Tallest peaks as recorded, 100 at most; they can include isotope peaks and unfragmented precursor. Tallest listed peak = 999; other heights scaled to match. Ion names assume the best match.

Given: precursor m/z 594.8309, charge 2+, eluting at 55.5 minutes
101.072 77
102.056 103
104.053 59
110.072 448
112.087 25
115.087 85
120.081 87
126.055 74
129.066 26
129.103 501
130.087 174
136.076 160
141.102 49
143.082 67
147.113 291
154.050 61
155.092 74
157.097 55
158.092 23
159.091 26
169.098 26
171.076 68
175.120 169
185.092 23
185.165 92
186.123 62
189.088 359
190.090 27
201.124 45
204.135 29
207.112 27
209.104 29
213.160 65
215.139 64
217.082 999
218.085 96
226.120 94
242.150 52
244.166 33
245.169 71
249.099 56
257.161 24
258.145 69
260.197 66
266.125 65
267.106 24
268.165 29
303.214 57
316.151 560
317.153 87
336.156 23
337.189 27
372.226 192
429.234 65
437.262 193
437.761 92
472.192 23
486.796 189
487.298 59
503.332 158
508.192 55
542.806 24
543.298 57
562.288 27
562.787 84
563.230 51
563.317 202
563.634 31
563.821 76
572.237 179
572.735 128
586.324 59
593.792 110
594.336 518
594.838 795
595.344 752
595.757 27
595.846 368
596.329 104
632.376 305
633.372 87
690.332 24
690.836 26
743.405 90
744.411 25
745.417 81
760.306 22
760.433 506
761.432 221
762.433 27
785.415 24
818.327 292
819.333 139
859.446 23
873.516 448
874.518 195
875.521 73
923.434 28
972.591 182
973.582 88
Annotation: 147.11 -> y1, 303.21 -> y2, 503.33 -> y4, 632.38 -> y5, 760.43 -> y6, 873.52 -> y7, 437.26 -> y7++, 972.59 -> y8, 486.80 -> y8++, 217.08 -> b2, 316.15 -> b3, 429.23 -> b4, 129.10 -> y1-H2O, 130.09 -> y1-NH3, 743.41 -> y6-NH3, 542.81 -> y9-NH3++, 189.09 -> a2, 586.32 -> prec-NH3++, 594.84 -> prec++, 185.17 -> int(VL-CO), 201.12 -> int(SI), 213.16 -> int(VL), 242.15 -> int(LQ), 101.07 -> immonium Q, 102.06 -> immonium E, 112.09 -> immonium R-NH3, 190.09 -> a2 13C, 218.09 -> b2 13C, 317.15 -> b3 13C, 437.76 -> y7++ 13C, 487.30 -> y8++ 13C, 595.34 -> prec++ 13C, 595.85 -> prec++ 13C2, 744.41 -> y6-NH3 13C, 761.43 -> y6 13C, 762.43 -> y6 13C2, 874.52 -> y7 13C, 875.52 -> y7 13C2
Sequence: SEVLQESIRK
Reliability: 99%
Molecular formula: C50H89N15O18; Precursor error: -3.2 ppm; Intensity explained: 62%; Backbone bonds with an ion: 7 of 9; From protein: Syndetin (VPS50, Q96JG6); Location: 434-443; Organism: Homo sapiens

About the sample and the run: The material is from Homo sapiens. Sample details: material: cells; extract: HLA class I bound peptides (immunoprecipitation); fraction: SCX fraction 2. Ions fragmented via HCD.